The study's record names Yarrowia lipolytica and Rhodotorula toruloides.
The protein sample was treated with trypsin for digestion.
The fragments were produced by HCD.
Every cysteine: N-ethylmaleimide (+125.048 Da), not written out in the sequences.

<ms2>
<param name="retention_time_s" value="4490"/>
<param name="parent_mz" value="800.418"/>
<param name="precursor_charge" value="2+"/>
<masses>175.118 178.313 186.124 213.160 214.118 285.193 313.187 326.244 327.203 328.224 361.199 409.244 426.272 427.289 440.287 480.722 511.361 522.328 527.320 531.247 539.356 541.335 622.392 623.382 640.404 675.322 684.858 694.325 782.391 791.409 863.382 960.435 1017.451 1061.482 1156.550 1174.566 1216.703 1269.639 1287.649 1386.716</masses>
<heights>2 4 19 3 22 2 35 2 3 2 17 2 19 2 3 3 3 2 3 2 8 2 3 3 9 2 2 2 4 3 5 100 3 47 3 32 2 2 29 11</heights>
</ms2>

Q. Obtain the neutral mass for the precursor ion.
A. The value is 1598.821 Da, the product of (m/z − 1.00728) and 2.

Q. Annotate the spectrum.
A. 175.12 y1, 186.12 a2, 213.16 int VL, 214.12 b2, 285.19 a3, 313.19 b3, 326.24 int VLL, 328.22 int LLT, 361.20 y2, 409.24 b4-NH3, 426.27 b4, 427.29 int VLLT, 480.72 y8++, 511.36 a5, 522.33 b5-NH3, 531.25 y9++, 539.36 b5, 622.39 b6-H2O, 623.38 b6-NH3, 640.40 b6, 675.32 y5, 684.86 y12-H2O++, 791.41 precursor-H2O++, 863.38 y7, 960.44 y8, 1061.48 y9, 1156.55 y10-H2O, 1174.57 y10, 1269.64 y11-H2O, 1287.65 y11, 1386.72 y12

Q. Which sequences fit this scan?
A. NVVLLTPGMAQDWR
Confidence in the match: 99%

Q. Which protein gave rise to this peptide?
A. Hamartin protein-domain containing protein (FGENESH: predicted gene_4.188, A0A0K3CH82, Rhodotorula toruloides), residues 485 to 498; number of other genes with the same peptide: 1.